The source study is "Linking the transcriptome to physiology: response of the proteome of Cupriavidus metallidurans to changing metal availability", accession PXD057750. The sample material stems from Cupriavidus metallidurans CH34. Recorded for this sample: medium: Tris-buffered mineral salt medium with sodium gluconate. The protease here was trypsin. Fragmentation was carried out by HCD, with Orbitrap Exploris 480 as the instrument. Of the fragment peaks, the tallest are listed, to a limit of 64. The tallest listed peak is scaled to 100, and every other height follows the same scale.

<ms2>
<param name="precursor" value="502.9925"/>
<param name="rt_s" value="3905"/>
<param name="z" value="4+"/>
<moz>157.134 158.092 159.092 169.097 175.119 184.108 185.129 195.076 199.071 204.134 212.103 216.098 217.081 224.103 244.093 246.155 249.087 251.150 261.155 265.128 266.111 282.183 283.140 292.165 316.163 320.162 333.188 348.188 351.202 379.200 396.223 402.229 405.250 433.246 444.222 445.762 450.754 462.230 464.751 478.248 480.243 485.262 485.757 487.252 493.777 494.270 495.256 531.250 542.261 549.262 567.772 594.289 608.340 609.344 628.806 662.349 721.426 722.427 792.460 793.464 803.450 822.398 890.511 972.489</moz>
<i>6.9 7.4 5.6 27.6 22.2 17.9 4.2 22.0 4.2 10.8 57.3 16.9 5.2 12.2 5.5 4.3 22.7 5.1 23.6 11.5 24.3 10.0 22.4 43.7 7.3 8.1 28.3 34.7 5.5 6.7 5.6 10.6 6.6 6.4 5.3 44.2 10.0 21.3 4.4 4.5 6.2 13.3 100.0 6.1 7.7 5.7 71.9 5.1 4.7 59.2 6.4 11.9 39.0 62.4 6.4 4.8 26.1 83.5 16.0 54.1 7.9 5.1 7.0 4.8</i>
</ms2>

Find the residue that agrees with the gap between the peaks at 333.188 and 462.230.
Gap 129.042: glutamate (E), residue mass 129.043.

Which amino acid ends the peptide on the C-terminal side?
It is arginine (R).

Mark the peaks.
158.092 is y1-NH3; 175.119 is y1; 199.071 is b2-NH3; 216.098 is b2; 246.155 is y2; 316.163 is y3-NH3; 333.188 is y3; 444.222 is y4-H2O; 462.230 is y4; 480.243 is b8 2+; 531.250 is y5-H2O; 549.262 is y5; 594.289 is b10 2+; 662.349 is y6

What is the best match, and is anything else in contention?
SQDQLHIHLDC[Carbamidomethyl]ISESAR (99%)
Another precursor seems to contribute: NPALLFSGGK (2+), giving 204.134 is y2; 212.103 is b2; 261.155 is y3; 283.140 is b3; 348.188 is y4; 396.223 is b4; 495.256 is y5; 608.340 is y6; 721.426 is y7; 792.460 is y8